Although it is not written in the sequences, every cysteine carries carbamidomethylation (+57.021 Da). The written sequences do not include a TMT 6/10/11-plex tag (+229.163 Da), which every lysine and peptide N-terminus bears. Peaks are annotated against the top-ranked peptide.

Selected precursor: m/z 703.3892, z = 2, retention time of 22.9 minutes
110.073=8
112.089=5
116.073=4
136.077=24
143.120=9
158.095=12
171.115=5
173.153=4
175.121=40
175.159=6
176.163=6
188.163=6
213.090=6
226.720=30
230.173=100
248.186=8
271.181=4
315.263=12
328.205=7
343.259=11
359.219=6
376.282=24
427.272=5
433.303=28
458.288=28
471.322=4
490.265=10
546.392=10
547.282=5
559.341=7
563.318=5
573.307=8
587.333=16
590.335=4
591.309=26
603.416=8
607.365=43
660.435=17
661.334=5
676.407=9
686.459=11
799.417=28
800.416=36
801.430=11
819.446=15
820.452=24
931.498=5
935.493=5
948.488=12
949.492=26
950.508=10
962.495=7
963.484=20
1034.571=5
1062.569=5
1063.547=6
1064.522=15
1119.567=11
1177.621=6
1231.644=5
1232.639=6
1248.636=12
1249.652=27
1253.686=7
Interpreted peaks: Imm-R-NH3 = 112.089 | Imm-Y = 136.077 | y1-NH3 = 158.095 | y1 = 175.121 | whole tag = 230.173 | y2-NH3 = 271.181 | a1 = 315.263 | y3-NH3 = 328.205 | b1 = 343.259 | y4-NH3 = 427.272 | b2 = 458.288 | a3 = 559.341 | b3 = 587.333 | y5-NH3 = 590.335 | y5 = 607.365 | b5 = 799.417 | y7-H2O = 801.430 | y7 = 819.446 | y8 = 948.488 | b9 = 1231.644 | b9 isotope = 1232.639
Interpretation: IDEPDYVGIR [confident]
Molecular formula: C60[13C]4H101N14[15N]O20 | Monoisotopic mass: 1404.7452 Da | Precursor error: +13.3 ppm | Bonds covered: 5 of 9

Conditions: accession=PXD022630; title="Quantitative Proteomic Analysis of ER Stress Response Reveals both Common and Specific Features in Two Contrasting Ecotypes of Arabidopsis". Sample from Arabidopsis thaliana. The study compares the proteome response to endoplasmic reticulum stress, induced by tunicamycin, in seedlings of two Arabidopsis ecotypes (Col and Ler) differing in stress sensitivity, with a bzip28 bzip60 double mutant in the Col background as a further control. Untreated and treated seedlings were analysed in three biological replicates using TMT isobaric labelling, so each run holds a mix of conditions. Conditions of this sample: material: whole seedlings. The protease here was trypsin. The spectra come from Q Exactive, and fragmentation was by HCD.